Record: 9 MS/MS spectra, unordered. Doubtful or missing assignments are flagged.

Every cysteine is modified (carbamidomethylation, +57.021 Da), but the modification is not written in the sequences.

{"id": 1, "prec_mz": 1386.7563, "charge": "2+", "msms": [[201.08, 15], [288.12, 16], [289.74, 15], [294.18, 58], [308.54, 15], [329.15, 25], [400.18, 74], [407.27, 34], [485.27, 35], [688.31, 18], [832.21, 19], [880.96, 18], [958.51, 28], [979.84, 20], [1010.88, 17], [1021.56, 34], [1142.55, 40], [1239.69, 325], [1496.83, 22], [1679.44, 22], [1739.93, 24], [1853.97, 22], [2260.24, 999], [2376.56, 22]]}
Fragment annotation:
294.18,PPV internal
329.15,AEAG internal
400.18,b(5)
407.27,IPPV internal
958.51,y(8)
1239.69,y(11)
1496.83,y(14)
1739.93,y(17)
1853.97,y(18)
2260.24,y(22)
Putative IDs:
- AAEAGIPPVLNGSVSGIPAILLNEGAWR - very likely
PTMs: none | Chemical formula: C125H202N34O37 | Monoisotopic mass: 2771.4970 Da | Precursor mass error: +0.4 ppm | Share of listed intensity explained: 84% | Cleavages seen: 7 of 27 | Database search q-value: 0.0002 | Species: Nitrososphaera viennensis | Observed mass: 2771.498 Da

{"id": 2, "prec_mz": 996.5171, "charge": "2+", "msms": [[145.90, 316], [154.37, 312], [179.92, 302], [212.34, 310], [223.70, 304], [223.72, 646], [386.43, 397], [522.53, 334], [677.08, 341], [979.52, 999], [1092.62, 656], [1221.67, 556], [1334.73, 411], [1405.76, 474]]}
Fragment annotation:
979.52,y(8)
1092.62,y(9)
1221.67,y(10)
1334.73,y(11)
1405.76,y(12)
Putative IDs:
- GLSAEEALELYVVNELSR - very likely
PTMs: none | Chemical formula: C87H142N22O31 | Monoisotopic mass: 1991.0211 Da | Precursor mass error: -0.7 ppm | Share of listed intensity explained: 49% | Cleavages seen: 5 of 17 | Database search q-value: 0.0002 | Species: Nitrososphaera viennensis | Observed mass: 1991.020 Da

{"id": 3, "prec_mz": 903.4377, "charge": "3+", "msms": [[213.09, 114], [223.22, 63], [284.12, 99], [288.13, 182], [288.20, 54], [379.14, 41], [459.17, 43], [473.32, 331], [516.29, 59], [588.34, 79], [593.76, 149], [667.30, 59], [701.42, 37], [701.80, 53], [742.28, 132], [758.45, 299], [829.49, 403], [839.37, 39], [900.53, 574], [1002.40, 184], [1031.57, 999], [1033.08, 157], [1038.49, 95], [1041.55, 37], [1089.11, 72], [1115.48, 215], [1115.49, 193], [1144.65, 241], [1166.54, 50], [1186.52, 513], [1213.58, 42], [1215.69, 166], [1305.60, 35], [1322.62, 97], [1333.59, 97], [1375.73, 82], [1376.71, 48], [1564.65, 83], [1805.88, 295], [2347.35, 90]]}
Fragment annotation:
213.09,PD internal
284.12,b(3)
379.14,AFC internal
459.17,PSCN internal
473.32,y(4)
516.29,y(10)^2
588.34,y(5)
701.42,y(6)
742.28,b(7)
758.45,y(7)
829.49,y(8)
900.53,y(9)
1002.40,b(9)
1031.57,y(10)
1115.48,b(10)
1144.65,y(11)
1186.52,b(11)
1215.69,y(12)
1333.59,b(12)
1375.73,y(13)
1564.65,b(14)
Putative IDs:
- APDPSCNPYLAFCAIMAAGLDGIRK - very likely
PTMs: only the fixed ones | Chemical formula: C118H186N32O35S3 | Monoisotopic mass: 2707.2920 Da | Precursor mass error: -0.3 ppm | Share of listed intensity explained: 73% | Cleavages seen: 15 of 24 | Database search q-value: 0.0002 | Species: Nitrososphaera viennensis | Observed mass: 2707.291 Da

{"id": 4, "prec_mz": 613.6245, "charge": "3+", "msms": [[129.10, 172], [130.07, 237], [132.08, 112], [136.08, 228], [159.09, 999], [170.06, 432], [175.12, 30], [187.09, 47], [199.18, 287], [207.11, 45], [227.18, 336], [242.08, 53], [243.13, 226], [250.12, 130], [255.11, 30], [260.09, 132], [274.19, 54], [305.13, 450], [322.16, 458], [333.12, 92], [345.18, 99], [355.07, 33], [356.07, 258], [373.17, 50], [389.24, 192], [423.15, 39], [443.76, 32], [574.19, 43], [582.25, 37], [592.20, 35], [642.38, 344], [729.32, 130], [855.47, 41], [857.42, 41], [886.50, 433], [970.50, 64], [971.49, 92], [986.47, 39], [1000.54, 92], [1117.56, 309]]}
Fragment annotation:
136.08,imm. Y
159.09,imm. W
242.08,GSD-H2O internal
243.13,y(2)-H2O
260.09,GSD internal
322.16,a(2)
373.17,GSDI internal
389.24,y(3)
423.15,YGSD internal
855.47,y(7)
970.50,y(8)
1117.56,y(9)
Putative IDs:
- WYGSDIFDESHLKEI - very likely
PTMs: none | Chemical formula: C85H119N19O27 | Monoisotopic mass: 1837.8523 Da | Precursor mass error: -0.3 ppm | Share of listed intensity explained: 40% | Cleavages seen: 4 of 14 | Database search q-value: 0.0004 | Species: Nitrososphaera viennensis | Observed mass: 1837.852 Da

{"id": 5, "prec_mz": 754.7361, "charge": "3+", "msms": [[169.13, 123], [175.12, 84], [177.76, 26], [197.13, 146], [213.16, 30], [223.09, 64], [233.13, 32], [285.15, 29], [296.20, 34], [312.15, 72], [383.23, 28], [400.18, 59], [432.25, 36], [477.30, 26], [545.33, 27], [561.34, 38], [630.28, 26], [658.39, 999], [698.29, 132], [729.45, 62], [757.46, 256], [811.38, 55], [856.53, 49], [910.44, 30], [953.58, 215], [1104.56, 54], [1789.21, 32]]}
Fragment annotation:
169.13,PV-CO internal
175.12,y(1)
197.13,PV internal
213.16,VL internal
285.15,LGN internal
296.20,PVV internal
312.15,DPV internal
383.23,VVPS internal
400.18,LGND internal
477.30,y(9)^2
561.34,y(5)
658.39,y(6)
698.29,b(7)
757.46,y(7)
811.38,b(8)
856.53,y(8)
910.44,b(9)
953.58,y(9)
Putative IDs:
- DGDPVDVLVLGNDPVVPSSVIR - very likely
PTMs: none | Chemical formula: C99H164N26O34 | Monoisotopic mass: 2261.1903 Da | Precursor mass error: -1.7 ppm | Share of listed intensity explained: 87% | Cleavages seen: 9 of 21 | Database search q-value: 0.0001 | Species: Nitrososphaera viennensis | Observed mass: 2261.186 Da

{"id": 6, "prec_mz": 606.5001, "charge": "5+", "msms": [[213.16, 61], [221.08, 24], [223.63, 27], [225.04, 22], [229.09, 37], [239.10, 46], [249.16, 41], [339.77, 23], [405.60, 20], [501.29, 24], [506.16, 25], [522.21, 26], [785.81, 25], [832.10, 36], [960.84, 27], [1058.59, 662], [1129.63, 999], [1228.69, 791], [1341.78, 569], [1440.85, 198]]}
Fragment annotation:
213.16,VL internal
229.09,NN internal
501.29,y(9)^2
785.81,b(14)-H2O^2
1058.59,y(10)
1129.63,y(11)
1228.69,y(12)
1341.78,y(13)
1440.85,y(14)
Putative IDs:
- GSNNYEDMRGSDYVVLVAGVGRKPGMTR - toss-up
Observed mass: 3027.464 Da

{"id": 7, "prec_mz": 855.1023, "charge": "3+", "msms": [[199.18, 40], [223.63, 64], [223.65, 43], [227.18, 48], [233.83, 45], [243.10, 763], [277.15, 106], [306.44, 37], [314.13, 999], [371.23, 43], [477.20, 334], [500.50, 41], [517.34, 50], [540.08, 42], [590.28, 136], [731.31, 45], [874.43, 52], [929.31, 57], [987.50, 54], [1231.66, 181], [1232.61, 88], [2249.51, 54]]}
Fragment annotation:
199.18,IL-CO internal
227.18,IL internal
243.10,b(2)
277.15,YI internal
314.13,b(3)
371.23,y(3)-H2O
477.20,b(4)
517.34,y(4)
590.28,b(5)
874.43,y(15)^2
987.50,y(17)^2
1231.66,y(11)
Putative IDs:
- [Acetyl]-AEAYILINCELGSEDNVIKELK - very likely
PTMs: acetylation on the N-terminus | Chemical formula: C112H183N27O39S | Monoisotopic mass: 2562.2887 Da | Precursor mass error: -1.4 ppm | Share of listed intensity explained: 84% | Cleavages seen: 7 of 21 | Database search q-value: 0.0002 | Species: Nitrososphaera viennensis | Observed mass: 2562.285 Da

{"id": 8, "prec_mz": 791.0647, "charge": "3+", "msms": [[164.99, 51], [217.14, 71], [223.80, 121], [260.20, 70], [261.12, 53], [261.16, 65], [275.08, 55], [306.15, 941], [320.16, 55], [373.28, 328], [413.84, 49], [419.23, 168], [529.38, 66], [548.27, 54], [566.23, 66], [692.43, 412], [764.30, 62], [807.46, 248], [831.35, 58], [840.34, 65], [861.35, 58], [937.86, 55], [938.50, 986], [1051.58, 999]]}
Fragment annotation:
260.20,y(2)
261.16,FL internal
275.08,NC internal
306.15,b(3)
320.16,YGV internal
373.28,y(3)
419.23,b(4)
529.38,y(5)
692.43,y(6)
807.46,y(7)
861.35,b(8)-NH3
938.50,y(8)
1051.58,y(9)
Putative IDs:
- SAFLANCNNTNILMDYGVLLK - very likely
PTMs: only the fixed ones | Chemical formula: C104H167N27O32S2 | Monoisotopic mass: 2370.1712 Da | Precursor mass error: +0.5 ppm | Share of listed intensity explained: 86% | Cleavages seen: 9 of 20 | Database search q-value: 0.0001 | Species: Nitrososphaera viennensis | Observed mass: 2370.172 Da

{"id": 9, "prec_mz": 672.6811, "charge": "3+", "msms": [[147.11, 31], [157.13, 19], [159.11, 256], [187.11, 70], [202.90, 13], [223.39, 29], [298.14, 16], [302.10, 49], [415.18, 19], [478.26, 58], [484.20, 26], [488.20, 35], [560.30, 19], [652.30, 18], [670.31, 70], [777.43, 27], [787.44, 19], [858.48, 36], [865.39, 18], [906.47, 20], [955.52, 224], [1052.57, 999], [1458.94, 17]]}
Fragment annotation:
147.11,y(1)
159.11,a(2)
187.11,b(2)
298.14,b(3)-H2O
302.10,EGD internal
415.18,EGDL internal
478.26,y(9)^2
488.20,b(5)
560.30,y(5)
670.31,b(7)-H2O
787.44,y(7)
858.48,y(8)
906.47,y(17)-H2O^2
955.52,y(9)
1052.57,y(10)
Putative IDs:
- SVEGDLSLYPPANIVNAEK - very likely
PTMs: none | Chemical formula: C89H142N22O31 | Monoisotopic mass: 2015.0211 Da | Precursor mass error: +0.2 ppm | Share of listed intensity explained: 92% | Cleavages seen: 8 of 18 | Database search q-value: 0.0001 | Species: Nitrososphaera viennensis | Observed mass: 2015.021 Da

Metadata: This one is from Nitrososphaera viennensis EN76. Protease for the digest: trypsin. Instrument for these spectra: Q Exactive Plus. These are deconvoluted peaks, so an ion of higher charge, the precursor included, can appear at its 1+ m/z.